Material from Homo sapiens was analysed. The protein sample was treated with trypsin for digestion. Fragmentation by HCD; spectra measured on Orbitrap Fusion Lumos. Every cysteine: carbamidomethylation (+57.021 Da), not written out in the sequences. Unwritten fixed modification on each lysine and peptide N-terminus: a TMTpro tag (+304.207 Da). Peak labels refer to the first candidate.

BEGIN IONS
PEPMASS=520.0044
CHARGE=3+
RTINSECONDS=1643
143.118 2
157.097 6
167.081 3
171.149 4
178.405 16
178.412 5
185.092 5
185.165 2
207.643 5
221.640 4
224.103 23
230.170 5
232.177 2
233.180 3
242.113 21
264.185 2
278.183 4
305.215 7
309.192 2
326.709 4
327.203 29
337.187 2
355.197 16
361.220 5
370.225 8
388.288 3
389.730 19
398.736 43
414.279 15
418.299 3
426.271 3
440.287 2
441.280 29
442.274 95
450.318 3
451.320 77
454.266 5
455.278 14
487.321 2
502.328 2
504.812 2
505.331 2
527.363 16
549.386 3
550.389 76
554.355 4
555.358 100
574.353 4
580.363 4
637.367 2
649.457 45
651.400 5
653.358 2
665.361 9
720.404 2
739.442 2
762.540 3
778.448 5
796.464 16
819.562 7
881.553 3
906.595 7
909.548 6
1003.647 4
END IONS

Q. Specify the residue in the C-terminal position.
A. That is lysine (K).

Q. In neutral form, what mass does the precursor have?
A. Evaluating 3 × (m/z − 1.00728) gives 1556.991 Da.

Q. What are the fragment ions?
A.
  451.320 y1 +K
  550.389 y2 +V
  649.457 y3 +V
  762.540 y4 +I
  819.562 y5 +G
  906.595 y6 +S
  1003.647 y7 +P
  502.328 y7 2+
  442.274 b1 +H
  221.640 b1 2+
  555.358 b2 +I
  278.183 b2 2+
  326.709 b3 2+ +P
  739.442 b4 +S
  370.225 b4 2+
  796.464 b5 +G
  398.736 b5 2+
  909.548 b6 +I
  455.278 b6 2+
  504.812 b7 2+ +V
  361.220 b4-H2O 2+
  778.448 b5-H2O
  389.730 b5-H2O 2+
  414.279 a1
  527.363 a2
  881.553 a6
  157.097 PS-CO internal
  167.081 PS-H2O internal
  185.092 PS internal
  224.103 PSG-H2O internal
  242.113 PSG internal
  355.197 IPSG internal
  454.266 PSGIV internal
  305.215 whole tag

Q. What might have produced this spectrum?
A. HIPSGIVVK (prob. 99%)

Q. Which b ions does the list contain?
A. b1, b2, b3, b4, b5, b6 and b7.

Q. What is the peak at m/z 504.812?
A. It is b7 2+ at m/z 504.812: the first 7 residues (HIPSGIV), charge 2+.